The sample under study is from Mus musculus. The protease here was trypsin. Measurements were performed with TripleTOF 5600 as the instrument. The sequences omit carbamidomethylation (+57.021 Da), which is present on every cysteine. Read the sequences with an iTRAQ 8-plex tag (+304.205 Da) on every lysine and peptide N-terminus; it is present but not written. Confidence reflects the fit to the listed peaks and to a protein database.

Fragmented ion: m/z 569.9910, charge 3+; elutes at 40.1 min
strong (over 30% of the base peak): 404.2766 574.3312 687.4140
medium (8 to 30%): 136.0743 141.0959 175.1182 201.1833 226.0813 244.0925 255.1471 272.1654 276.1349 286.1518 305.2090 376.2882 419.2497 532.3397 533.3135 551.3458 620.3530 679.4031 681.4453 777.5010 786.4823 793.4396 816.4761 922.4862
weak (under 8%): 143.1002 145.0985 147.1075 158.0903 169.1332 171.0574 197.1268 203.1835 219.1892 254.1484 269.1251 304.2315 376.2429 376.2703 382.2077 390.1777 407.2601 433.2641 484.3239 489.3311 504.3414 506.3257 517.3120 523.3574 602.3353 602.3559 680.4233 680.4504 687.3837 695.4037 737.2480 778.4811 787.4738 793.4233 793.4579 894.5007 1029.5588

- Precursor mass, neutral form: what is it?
  Mass (neutral) 1706.951 Da, computed as (m/z − 1.00728) × 3.

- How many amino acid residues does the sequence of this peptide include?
  12 amino acid residues.

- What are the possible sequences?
  VFQNEVLGTLQR
Confidence: 99%

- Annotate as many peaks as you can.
  158.09 y1-NH3 | 175.12 y1 | 226.08 int. NE-H2O | 244.09 int. NE | 276.13 int. FQ | 286.15 y2-NH3 | 305.21 intact tag | 376.29 a1 | 390.18 int. FQN | 404.28 b1 | 517.31 y4 | 523.36 a2 | 551.35 b2 | 574.33 y5 | 679.40 b3 | 687.41 y6 | 786.48 y7 | 793.46 b4 | 894.50 a5 | 922.49 b5 | 1029.56 y9

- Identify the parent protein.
  Translation initiation factor eIF2B subunit epsilon (Eif2b5, Q8CHW4), residues 548 to 559.

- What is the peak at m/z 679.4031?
  You are looking at b3 at m/z 679.4031, which corresponds to the first 3 residues (VFQ), charge 1+.